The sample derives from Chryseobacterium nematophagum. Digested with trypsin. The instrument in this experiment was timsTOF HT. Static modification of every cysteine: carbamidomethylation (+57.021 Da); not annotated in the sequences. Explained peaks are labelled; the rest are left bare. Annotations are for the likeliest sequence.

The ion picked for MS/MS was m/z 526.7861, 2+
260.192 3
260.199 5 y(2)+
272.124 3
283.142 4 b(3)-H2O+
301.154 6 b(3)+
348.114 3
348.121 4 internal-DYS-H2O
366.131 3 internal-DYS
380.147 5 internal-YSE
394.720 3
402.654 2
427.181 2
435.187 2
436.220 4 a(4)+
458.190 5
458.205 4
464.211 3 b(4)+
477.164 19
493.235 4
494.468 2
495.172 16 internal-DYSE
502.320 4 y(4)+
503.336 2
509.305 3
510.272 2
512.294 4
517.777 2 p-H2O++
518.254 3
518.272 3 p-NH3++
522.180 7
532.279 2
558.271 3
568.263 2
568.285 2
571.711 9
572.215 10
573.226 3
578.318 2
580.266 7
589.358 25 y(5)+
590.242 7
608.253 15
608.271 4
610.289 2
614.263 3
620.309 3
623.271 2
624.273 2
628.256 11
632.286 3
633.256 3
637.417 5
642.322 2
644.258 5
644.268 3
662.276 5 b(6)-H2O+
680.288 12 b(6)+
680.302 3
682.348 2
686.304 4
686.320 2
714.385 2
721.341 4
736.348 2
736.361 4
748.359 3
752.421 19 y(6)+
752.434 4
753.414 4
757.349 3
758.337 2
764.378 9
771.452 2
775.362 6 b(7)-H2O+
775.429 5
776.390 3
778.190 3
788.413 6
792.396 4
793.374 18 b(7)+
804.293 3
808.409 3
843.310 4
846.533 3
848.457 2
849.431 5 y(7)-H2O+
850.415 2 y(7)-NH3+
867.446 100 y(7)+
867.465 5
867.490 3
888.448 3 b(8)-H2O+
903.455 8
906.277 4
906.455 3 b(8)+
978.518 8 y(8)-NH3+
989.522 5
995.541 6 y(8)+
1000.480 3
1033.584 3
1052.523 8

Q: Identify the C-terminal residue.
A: Residue: lysine (K).

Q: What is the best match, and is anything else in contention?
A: GKDYSEILK
ID confidence: 99%
Not ruled out: none